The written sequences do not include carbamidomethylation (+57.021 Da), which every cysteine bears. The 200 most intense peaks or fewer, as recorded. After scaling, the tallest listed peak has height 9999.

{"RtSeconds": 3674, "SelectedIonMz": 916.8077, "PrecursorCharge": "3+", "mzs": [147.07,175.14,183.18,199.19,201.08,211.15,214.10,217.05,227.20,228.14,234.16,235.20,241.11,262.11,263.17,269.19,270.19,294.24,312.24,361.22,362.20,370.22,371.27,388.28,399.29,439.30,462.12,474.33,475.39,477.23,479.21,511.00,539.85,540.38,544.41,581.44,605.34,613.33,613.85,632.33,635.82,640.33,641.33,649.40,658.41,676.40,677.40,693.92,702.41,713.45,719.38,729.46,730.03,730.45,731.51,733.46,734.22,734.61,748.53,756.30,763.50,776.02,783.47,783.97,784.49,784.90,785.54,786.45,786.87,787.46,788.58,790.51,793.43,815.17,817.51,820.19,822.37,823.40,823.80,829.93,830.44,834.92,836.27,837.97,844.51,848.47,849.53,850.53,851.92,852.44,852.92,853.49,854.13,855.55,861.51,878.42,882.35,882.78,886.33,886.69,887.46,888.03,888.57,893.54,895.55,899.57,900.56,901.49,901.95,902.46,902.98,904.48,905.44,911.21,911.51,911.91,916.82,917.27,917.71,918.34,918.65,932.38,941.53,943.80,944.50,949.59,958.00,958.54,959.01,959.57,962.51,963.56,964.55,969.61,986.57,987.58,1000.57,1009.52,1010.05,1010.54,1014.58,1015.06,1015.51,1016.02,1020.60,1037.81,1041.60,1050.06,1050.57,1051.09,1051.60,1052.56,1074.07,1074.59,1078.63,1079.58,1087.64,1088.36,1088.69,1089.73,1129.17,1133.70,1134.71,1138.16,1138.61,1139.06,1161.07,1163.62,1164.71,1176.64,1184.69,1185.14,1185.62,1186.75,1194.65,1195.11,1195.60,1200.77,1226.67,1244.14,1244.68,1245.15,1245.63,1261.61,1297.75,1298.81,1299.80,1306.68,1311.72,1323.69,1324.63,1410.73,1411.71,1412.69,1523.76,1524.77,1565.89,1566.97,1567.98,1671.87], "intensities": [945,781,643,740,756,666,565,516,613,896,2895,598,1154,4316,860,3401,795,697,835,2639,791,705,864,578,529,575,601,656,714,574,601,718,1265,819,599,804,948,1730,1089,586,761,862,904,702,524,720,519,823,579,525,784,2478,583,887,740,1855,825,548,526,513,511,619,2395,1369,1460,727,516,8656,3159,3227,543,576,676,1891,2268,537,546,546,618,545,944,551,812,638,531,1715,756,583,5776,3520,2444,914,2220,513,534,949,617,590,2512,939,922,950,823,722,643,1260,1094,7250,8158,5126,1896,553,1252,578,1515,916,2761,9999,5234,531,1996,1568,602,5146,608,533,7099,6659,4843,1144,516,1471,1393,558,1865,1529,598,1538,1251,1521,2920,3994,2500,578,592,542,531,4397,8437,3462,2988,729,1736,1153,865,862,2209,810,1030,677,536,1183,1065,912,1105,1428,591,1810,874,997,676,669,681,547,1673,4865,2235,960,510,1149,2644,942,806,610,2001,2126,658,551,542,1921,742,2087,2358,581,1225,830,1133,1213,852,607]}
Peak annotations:
* 175.14 = y(1) +R
* 676.40 = y(6)
* 733.46 = y(7) +G
* 848.47 = y(8) +D
* 963.56 = y(9) +D
* 1050.57 = y(10) +S
* 1163.62 = y(11) +L
* 1323.69 = y(12) +C
* 1410.73 = y(13) +S
* 1523.76 = y(14) +L
* 836.27 = y(15) 2+ +F
* 904.48 = y(16) 2+ +H
* 1009.52 = y(18) 2+ +PI
* 1138.16 = y(20) 2+ +EK
* 1195.11 = y(21) 2+ +L
* 361.22 = b(3) +NFV
* 474.33 = b(4) +L
* 941.53 = b(8)
* 1078.63 = b(9) +H
* 539.85 = b(9) 2+
* 613.33 = b(10) 2+ +F
* 793.43 = b(13) 2+ +LSC
* 893.54 = b(15) 2+ +LS
* 658.41 = y(6)-H2O
* 234.16 = a(2)
* 262.11 = y(2) or b(2)
* 1244.14 = y(22) 2+ or b(22) 2+
* 362.20 = b(3) iso1
* 849.53 = y(8) iso1
* 1164.71 = y(11) iso1
* 1324.63 = y(12) iso1
* 1524.77 = y(14) iso1
Match: NFVLEKPIHFLSCLSDDGLSTISR
Chance of being right: 90%
Runners-up: none found
PTMs: only the fixed ones
Formula: C122H194N32O38S
Theoretical neutral mass: 2747.3953 Da
Intensity explained: 17%
Bonds covered: 15 of 23
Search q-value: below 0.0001
Protein: FeS assembly protein SufD (Nmar_0496, A9A1A6)
Location: 160-183
Measured neutral mass: 2747.401 Da
Stretches of unproven order: N1-V3, E5-K6, P7-I8, L19-S23

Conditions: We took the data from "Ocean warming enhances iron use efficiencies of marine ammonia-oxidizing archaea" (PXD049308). This one is from Nitrosopumilus maritimus SCM1. Recorded for this sample: strain: SCM1; material: whole cells; medium: trace metal clean medium with 1 mM ammonia. The proteins had been digested by trypsin. Mass spectrometer: Orbitrap Fusion. Low-resolution MS/MS; allow 0.5 m/z on fragment masses.